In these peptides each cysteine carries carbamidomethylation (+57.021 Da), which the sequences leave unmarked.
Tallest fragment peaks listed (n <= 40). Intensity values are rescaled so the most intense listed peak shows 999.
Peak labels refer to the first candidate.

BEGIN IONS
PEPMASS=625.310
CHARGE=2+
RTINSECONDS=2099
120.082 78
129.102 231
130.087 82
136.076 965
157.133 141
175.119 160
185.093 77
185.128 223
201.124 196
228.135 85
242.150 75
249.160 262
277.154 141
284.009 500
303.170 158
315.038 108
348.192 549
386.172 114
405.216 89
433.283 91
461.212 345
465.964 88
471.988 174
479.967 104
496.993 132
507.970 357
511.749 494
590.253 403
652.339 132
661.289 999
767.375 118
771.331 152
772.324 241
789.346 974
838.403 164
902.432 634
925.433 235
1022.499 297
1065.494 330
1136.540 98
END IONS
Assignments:
m/z 175.119: y1
m/z 461.212: y5
m/z 590.253: y6
m/z 661.289: y7
m/z 789.346: y8
m/z 902.432: y9
m/z 1065.494: y10
m/z 1136.540: y11
m/z 185.128: b2
m/z 348.192: b3
m/z 771.331: y8-H2O
m/z 772.324: y8-NH3
m/z 157.133: a2
m/z 242.150: int(LQ)
m/z 249.160: int(YL-CO)
m/z 277.154: int(YL)
m/z 405.216: int(YLQ)
m/z 136.076: Y immonium
Sequence: LAYLQAEGGGDR - 99%
PTMs: none
Elemental formula: C53H84N16O19
Monoisotopic mass: 1248.6099 Da
Protein match: Nuclear factor NF-kappa-B p105 subunit (NFKB1, P19838)
Organism: Homo sapiens
Order not shown by the fragments: G8-D11

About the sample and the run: In terms of species, the sample is from Homo sapiens. Ion dissociation was performed by HCD.